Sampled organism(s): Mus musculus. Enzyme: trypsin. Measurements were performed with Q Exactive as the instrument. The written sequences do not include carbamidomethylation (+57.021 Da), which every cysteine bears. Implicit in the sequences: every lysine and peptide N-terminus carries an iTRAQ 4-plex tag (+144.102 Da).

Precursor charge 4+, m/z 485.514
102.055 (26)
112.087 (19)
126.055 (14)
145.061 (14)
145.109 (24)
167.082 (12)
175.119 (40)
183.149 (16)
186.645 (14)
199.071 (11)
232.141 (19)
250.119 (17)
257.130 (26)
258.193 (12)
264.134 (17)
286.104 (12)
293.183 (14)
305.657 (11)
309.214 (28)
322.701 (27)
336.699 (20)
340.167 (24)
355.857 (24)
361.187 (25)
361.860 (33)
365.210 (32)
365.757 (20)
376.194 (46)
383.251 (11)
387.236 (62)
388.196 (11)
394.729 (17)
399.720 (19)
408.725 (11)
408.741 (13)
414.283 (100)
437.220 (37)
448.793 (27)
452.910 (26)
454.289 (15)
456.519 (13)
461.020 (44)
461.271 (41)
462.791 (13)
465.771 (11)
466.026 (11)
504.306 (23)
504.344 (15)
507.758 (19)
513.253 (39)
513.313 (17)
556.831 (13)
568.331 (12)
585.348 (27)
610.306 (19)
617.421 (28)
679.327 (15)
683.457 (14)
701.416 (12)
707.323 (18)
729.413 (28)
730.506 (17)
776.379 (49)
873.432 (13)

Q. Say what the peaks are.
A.
m/z 175.119: y1 +R
m/z 232.141: y2 +G
m/z 617.421: y4 +LK
m/z 309.214: y4++
m/z 730.506: y5 +L
m/z 365.757: y5++
m/z 414.283: y6++ +P
m/z 293.183: b5++
m/z 336.699: b6++ +S
m/z 729.413: b7 +G
m/z 365.210: b7++
m/z 408.725: b8++ +S
m/z 448.793: y7-H3PO4++
m/z 513.313: y8-H3PO4++
m/z 556.831: y9-H3PO4++
m/z 383.251: b2-NH3
m/z 454.289: b3-NH3
m/z 568.331: b5-NH3
m/z 399.720: b8-H2O++
m/z 507.758: b10-H3PO4++
m/z 701.416: a7
m/z 461.020: precursor-H3PO4++++
m/z 102.055: imm. E
m/z 112.087: imm. R-NH3
m/z 145.109: tag ion
m/z 461.271: precursor-H3PO4++++ 13C

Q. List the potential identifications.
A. RVAGGSGSES[Phospho]PLLKGR [near certain, 99%]

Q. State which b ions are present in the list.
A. b5, b6, b7 and b8.